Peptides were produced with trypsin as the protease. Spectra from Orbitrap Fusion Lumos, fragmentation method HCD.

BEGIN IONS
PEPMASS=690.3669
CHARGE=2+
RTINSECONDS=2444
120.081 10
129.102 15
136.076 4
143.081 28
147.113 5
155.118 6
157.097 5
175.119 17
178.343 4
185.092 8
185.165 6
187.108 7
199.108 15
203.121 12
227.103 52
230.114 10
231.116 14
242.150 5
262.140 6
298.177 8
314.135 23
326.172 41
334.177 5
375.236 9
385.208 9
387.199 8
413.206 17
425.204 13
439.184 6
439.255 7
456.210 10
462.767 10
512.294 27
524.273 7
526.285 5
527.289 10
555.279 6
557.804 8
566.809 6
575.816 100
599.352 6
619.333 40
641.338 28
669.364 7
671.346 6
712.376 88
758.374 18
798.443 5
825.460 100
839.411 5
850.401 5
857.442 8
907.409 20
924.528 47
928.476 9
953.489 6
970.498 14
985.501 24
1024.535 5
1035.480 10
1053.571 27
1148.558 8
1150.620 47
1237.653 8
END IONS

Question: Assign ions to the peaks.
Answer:
mz,ion
143.081,b1+
157.097,internal SP-CO
175.119,y1+
185.092,internal SP
199.108,internal PE-CO
227.103,internal PE
230.114,b2+
314.135,internal SPE
326.172,internal PEV
375.236,y3+
413.206,internal SPEV
439.255,internal PEVI
456.210,b4+
462.767,y8++
512.294,y4+
527.289,y9++
555.279,b5+
566.809,y10-H2O++
575.816,y10++
619.333,y11++
641.338,y5+
712.376,y6+
825.460,y7+
924.528,y8+
1053.571,y9+
1150.620,y10+
1237.653,y11+

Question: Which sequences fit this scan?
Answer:
1. [+43.0058]-VSPEVIAEHTVR, probable

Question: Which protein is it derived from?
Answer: Fructose-bisphosphate aldolase 8, cytosolic (FBA8, Q9LF98), residues 238 to 249 (not unique: other genes encoding it, 2).

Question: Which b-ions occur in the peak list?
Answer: b1, b2, b4 and b5.